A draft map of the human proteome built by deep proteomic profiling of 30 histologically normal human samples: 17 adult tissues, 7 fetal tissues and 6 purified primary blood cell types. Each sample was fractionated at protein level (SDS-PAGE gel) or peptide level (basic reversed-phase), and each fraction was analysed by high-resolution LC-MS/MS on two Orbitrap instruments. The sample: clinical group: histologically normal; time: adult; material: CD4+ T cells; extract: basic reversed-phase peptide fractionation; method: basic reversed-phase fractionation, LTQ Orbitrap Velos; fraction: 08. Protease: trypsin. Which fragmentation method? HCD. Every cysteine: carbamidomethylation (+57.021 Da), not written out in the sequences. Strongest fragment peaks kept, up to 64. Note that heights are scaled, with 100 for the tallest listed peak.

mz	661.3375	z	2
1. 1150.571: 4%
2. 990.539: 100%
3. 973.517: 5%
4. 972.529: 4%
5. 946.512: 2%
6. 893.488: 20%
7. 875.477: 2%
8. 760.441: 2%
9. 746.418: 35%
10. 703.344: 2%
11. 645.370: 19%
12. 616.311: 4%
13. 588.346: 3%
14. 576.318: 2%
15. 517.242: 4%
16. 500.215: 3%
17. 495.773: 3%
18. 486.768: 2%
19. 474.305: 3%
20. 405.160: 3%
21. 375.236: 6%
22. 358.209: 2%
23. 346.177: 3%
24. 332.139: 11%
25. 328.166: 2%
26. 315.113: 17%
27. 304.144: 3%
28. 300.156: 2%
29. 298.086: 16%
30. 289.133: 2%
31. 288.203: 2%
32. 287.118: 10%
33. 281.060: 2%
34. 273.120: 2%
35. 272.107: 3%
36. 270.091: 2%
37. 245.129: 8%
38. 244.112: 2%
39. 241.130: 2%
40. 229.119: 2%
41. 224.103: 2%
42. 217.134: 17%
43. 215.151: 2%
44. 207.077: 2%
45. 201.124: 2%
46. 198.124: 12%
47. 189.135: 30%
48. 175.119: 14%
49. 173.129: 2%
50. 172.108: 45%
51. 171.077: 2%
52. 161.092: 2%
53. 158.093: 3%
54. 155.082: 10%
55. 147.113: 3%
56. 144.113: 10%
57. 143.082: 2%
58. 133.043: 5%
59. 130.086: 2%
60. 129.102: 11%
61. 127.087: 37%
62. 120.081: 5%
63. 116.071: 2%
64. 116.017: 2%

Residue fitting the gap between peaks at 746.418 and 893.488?
Gap: 147.070 | Match: phenylalanine (F) | Residue mass: 147.068

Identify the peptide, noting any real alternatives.
  [+43.0058]-KCPFTGNVSIR	99%

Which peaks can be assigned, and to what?
120.081 imm F, 133.043 imm C(cam), 144.113 a1, 158.093 y1-NH3, 172.108 b1, 173.129 int(SI-CO), 175.119 y1, 201.124 int(SI), 217.134 int(PF-CO), 245.129 int(PF), 273.120 int(TGN), 288.203 y2, 304.144 a2, 315.113 b2-NH3, 328.166 int(PFT-H2O), 332.139 b2, 346.177 int(PFT), 358.209 y3-NH3, 375.236 y3, 405.160 int(CPF), 474.305 y4, 486.768 y9-H2O++, 495.773 y9++, 517.242 int(PFTGN), 588.346 y5, 616.311 int(PFTGNV), 645.370 y6, 746.418 y7, 875.477 y8-H2O, 893.488 y8, 972.529 y9-H2O, 973.517 y9-NH3, 990.539 y9, 1150.571 y10

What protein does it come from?
Small ribosomal subunit protein uS17 (RPS11, P62280), residues 59 to 69.

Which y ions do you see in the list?
y1, y2, y3, y4, y5, y6, y7, y8, y9 and y10.

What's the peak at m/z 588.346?
You are looking at y5 at m/z 588.346, which corresponds to the last 5 residues (NVSIR), charge 1+.